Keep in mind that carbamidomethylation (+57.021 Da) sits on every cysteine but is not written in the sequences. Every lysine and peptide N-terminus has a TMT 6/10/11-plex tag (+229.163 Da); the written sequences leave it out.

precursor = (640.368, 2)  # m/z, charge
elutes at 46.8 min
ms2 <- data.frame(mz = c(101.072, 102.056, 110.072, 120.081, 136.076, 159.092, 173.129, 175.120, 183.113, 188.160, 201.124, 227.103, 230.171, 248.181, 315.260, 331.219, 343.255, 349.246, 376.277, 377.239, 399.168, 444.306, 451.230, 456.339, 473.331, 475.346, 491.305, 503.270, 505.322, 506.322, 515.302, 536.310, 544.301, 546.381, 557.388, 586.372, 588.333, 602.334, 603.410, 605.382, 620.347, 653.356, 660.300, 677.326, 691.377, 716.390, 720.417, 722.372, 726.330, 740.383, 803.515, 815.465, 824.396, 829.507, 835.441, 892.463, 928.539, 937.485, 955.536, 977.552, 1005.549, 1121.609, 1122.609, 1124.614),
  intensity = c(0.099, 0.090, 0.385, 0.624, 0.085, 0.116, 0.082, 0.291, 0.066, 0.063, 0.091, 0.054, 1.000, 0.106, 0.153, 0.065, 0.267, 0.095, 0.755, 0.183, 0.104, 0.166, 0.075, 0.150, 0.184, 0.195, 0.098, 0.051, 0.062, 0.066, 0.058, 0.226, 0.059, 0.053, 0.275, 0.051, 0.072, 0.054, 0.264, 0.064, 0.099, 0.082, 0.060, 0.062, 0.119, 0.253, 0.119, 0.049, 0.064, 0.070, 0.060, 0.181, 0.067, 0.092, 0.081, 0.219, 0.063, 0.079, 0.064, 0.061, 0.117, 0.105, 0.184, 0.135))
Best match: LIFPEFER (highly likely, 95%)
Calculated mass: 1278.7175 Da
Share of listed intensity explained: 35%
Source protein: Guanylate cyclase soluble subunit alpha-1 (GUCY1A1, Q02108)
Protein positions: 81-88
Observed mass: 1278.721 Da
Marked peaks:
| m/z | ion |
|---|---|
| 175.120 | y1 |
| 451.230 | y3 |
| 677.326 | y5 |
| 824.396 | y6 |
| 937.485 | y7 |
| 343.255 | b1 |
| 456.339 | b2 |
| 603.410 | b3 |
| 829.507 | b5 |
| 660.300 | y5-NH3 |
| 315.260 | a1 |
| 102.056 | E immonium |
| 120.081 | F immonium |
| 230.171 | tag ion |

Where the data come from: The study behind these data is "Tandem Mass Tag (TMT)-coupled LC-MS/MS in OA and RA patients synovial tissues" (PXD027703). The sample is from Homo sapiens. Sample details: run type: fraction series; material: synovial tissue; mixed groups: rheumatoid arthritis pools and osteoarthritis pools; extract: high pH reversed-phase peptide fraction. Peptides were generated by digestion with trypsin. Fragmentation: HCD; instrument: Q Exactive.